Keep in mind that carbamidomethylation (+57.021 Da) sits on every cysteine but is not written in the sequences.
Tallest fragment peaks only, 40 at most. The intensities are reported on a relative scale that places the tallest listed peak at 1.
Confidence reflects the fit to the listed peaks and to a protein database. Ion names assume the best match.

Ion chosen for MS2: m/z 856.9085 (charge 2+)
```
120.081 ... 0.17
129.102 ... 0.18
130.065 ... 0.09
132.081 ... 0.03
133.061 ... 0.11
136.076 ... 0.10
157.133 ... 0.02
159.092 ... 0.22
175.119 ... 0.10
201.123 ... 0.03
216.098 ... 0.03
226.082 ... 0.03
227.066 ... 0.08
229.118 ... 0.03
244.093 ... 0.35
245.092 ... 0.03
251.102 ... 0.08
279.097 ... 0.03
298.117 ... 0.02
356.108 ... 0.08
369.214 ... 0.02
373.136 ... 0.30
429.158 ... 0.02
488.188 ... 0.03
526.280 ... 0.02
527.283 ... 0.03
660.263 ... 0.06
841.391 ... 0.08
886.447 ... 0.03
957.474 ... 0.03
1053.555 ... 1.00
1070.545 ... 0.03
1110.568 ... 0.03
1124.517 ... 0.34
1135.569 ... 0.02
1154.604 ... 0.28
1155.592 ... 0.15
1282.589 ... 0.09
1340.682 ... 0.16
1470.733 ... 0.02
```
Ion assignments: 175.119 y1, 1053.555 y8, 527.283 y8 2+, 1154.604 y9, 1340.682 y10, 244.093 b2, 373.136 b3, 660.263 b5, 226.082 b2-H2O, 227.066 b2-NH3, 356.108 b3-NH3, 216.098 a2, 120.081 F immonium, 136.076 Y immonium, 159.092 W immonium
Candidate sequences:
* DQEWTPYFNLLMR (prob. 90%)
Precursor mass error: -0.2 ppm
Organism: Nematostella vectensis
Observed mass: 1711.802 Da

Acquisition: Taxonomy: Nematostella vectensis. Cleavage enzyme: trypsin. Spectra from Q Exactive. Charge deconvolution was applied to those fragments whose charge was readable.